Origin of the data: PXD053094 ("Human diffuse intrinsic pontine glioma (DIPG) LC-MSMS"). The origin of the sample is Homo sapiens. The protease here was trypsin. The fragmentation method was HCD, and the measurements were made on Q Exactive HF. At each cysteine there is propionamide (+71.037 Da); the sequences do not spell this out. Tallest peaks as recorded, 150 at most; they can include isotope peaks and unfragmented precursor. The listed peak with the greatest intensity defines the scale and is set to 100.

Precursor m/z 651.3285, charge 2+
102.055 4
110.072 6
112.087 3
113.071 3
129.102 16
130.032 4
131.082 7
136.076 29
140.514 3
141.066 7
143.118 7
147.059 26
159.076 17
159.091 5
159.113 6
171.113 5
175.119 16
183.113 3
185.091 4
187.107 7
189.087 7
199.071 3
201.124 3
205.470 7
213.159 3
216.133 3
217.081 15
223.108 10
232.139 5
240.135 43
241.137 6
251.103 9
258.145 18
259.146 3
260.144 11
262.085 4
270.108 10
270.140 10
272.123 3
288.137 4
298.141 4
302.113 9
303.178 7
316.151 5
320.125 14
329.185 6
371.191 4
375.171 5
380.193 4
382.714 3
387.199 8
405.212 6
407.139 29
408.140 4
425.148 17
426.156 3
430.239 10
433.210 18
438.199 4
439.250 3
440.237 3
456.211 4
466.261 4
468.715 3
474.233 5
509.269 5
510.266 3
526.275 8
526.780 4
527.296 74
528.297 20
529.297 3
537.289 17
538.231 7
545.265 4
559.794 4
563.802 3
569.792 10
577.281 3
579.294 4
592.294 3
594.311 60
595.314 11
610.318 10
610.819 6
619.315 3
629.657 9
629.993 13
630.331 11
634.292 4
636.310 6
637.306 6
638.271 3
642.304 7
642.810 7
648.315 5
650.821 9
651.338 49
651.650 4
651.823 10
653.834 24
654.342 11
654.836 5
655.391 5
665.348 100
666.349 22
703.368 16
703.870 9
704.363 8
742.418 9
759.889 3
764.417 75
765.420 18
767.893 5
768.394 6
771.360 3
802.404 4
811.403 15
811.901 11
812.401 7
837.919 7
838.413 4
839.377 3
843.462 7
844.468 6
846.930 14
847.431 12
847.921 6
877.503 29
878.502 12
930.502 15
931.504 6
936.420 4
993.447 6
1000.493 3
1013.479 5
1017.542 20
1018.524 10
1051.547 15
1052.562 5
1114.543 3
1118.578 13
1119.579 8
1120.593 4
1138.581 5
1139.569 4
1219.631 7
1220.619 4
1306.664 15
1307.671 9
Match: YSCLVAGPHQR (99%)
Chemical formula: C56H88N18O16S
Explained intensity: 35%
Bonds covered: 10 of 10
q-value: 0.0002
Organism: Homo sapiens
Observed mass: 1300.642 Da
Marked peaks:
175.12,y1
303.18,y2
440.24,y3
537.29,y4
594.31,y5
665.35,y6
764.42,y7
382.71,y7 2+
877.50,y8
439.25,y8 2+
1051.55,y9
526.28,y9 2+
1138.58,y10
569.79,y10 2+
251.10,b2
425.15,b3
538.23,b4
577.28,y5-NH3
407.14,b3-H2O
223.11,a2
642.81,precursor-NH3 2+
375.17,int(SCL)
110.07,imm(H)
112.09,imm(R-NH3)
136.08,imm(Y)
408.14,b3-H2O isotope
426.16,b3 isotope
526.78,y9 2+ isotope
595.31,y5 isotope
666.35,y6 isotope
765.42,y7 isotope
878.50,y8 isotope